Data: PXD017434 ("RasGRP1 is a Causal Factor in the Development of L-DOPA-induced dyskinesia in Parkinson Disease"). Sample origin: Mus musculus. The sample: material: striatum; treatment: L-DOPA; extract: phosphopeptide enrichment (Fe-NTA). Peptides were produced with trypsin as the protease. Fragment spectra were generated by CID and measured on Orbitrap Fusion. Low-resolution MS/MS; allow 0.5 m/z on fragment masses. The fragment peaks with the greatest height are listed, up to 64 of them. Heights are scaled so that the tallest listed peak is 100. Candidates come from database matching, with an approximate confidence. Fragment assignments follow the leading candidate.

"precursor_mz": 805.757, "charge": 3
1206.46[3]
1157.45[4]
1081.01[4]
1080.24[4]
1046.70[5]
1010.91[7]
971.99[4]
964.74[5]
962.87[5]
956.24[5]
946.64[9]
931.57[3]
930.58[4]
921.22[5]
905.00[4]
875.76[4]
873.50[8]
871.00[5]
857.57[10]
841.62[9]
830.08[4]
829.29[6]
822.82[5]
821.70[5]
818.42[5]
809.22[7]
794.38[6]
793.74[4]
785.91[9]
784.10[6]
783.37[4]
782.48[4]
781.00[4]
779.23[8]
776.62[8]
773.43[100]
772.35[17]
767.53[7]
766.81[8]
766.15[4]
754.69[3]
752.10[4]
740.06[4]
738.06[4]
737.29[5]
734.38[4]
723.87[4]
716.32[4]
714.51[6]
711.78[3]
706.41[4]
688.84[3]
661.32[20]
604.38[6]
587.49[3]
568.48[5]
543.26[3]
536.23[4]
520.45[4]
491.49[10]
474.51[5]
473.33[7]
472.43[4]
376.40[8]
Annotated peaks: 376.40: y1 | 473.33: y2-H2O | 491.49: y2 | 772.35: b5 or y12^2 | 773.43: parent-H3PO4^3 | 873.50: b6 | 930.58: b7 | 931.57: b7+i
Leading candidate: (tmt)-VQISDTGQFLGSVVS(ph)PDK(tmt)
ID confidence: 75%
Alternative assignments: (tmt)-VQISDTGQFLGS(ph)VVSPDK(tmt) (confidence 10%)
Positional isomers that this scan does not fully resolve.